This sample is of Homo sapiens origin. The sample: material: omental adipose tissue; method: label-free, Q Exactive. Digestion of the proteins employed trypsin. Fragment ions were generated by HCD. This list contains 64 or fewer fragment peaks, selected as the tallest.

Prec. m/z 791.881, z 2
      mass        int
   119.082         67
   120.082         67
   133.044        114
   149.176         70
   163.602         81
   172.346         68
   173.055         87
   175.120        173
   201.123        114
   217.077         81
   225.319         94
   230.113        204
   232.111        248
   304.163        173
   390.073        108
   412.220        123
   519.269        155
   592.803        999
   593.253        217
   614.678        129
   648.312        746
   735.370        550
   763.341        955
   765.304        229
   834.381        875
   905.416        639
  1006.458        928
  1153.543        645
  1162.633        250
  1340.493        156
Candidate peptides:
  LSTQFTAAN(deam)ELAC(cam)R [99%]
Molecular formula: C66H107N19O24S; Monoisotopic mass: 1581.7457 Da; Explained intensity: 61%; Protein's organism: Homo sapiens; Precursor neutral mass: 1581.747 Da
Fragment assignments: 120.082: Imm-F | 133.044: Imm-C(cam) | 175.120: y1 | 201.123: b2 | 230.113: int. TQ | 412.220: b4-H2O | 519.269: y4 | 648.312: y5 | 763.341: y6 | 834.381: y7 | 905.416: y8 | 1006.458: y9 | 1153.543: y10